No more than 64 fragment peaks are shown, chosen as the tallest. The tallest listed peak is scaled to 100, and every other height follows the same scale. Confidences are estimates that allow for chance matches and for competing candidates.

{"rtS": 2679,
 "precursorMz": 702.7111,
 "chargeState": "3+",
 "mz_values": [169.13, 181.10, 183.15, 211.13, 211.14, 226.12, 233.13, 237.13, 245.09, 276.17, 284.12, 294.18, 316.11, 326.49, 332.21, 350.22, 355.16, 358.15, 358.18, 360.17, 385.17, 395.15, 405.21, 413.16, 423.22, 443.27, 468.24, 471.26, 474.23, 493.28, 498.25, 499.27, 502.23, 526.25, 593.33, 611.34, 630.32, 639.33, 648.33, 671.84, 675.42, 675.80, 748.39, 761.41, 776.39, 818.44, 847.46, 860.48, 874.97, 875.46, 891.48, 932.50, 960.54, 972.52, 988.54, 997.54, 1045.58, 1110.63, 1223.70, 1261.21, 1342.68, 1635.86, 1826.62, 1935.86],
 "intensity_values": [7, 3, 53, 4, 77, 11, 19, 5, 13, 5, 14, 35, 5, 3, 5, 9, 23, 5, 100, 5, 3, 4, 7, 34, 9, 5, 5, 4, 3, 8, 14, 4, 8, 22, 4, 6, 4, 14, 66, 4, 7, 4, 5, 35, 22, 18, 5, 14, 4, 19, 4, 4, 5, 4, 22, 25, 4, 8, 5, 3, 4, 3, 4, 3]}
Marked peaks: 183.15 [a2]; 211.14 [b2]; 226.12 [internal PQ]; 237.13 [internal HV]; 276.17 [y2-H2O]; 284.12 [internal PGE]; 294.18 [y2]; 316.11 [internal GEE]; 350.22 [internal IHV]; 355.16 [internal PQE]; 358.18 [b3]; 405.21 [y3-H2O]; 413.16 [internal PGEE]; 423.22 [y3]; 443.27 [a4]; 468.24 [internal LPQE]; 471.26 [b4]; 493.28 [internal EIIH]; 499.27 [y8²⁺]; 502.23 [internal PQEF]; 526.25 [internal PGEEI]; 630.32 [y5-H2O]; 639.33 [internal PGEEII]; 648.33 [y5]; 761.41 [y6]; 818.44 [y14²⁺]; 860.48 [y7]; 874.97 [y15²⁺]; 932.50 [b9-CH4SO]; 997.54 [y8]; 1045.58 [b10-CH4SO]; 1110.63 [y9]; 1223.70 [y10]; 1635.86 [y14]
ID: (+26)-LAM(ox)LPGEEIIHVLPQEFK [good, 90%]
PTMs: an acetaldehyde adduct on the N-terminus and oxidation on M3; Mass error: -5.5 ppm; Share of listed intensity explained: 75%; Backbone bonds with an ion: 11 of 17; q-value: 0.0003; Protein: Cell division protein FtsA (ftsA, A5FIX0); Taxon: Flavobacterium johnsoniae; Observed mass: 2105.111 Da

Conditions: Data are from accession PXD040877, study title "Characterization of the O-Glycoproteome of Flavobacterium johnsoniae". The analysed material came from Flavobacterium johnsoniae UW101. Experimental condition: strain: UW101; material: soluble fraction; extract: SDS-PAGE gel bands, trypsin digest. The digest was prepared with trypsin. The peptides were measured on Orbitrap Fusion Lumos.